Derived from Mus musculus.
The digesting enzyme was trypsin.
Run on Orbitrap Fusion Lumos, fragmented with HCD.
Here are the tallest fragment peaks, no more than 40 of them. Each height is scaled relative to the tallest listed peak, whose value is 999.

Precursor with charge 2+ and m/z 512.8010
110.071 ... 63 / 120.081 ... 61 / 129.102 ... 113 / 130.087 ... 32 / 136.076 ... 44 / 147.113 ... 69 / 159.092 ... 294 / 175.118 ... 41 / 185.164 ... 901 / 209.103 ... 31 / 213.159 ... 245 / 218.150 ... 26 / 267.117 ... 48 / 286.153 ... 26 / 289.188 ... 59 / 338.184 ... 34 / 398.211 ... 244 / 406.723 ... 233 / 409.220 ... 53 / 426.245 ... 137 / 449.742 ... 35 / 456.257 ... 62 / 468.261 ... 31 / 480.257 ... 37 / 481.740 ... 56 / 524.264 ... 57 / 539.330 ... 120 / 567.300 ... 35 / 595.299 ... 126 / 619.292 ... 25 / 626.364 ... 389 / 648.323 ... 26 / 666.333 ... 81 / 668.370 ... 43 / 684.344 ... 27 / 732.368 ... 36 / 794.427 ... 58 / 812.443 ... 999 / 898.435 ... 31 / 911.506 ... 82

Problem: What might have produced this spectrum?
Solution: LVWSIHAAK
Reliability: 0.99

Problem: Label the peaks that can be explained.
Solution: 110.07 = Imm-H | 129.10 = y1-18 | 130.09 = y1-17 | 147.11 = y1 | 159.09 = Imm-W | 185.16 = a2 | 209.10 = int. HA | 213.16 = b2 | 218.15 = y2 | 286.15 = int. VW | 289.19 = y3 | 338.18 = int. SIH | 398.21 = y7-17^2+ | 406.72 = y7^2+ | 409.22 = y4-17 | 426.25 = y4 | 456.26 = y8^2+ | 468.26 = b4-18 | 524.26 = int. WSIH | 539.33 = y5 | 626.36 = y6 | 794.43 = y7-18 | 812.44 = y7 | 911.51 = y8

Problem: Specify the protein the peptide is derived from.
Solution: Nebulin (Neb, A0A571BF58), residues 4270 to 4278.

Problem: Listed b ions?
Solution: b2.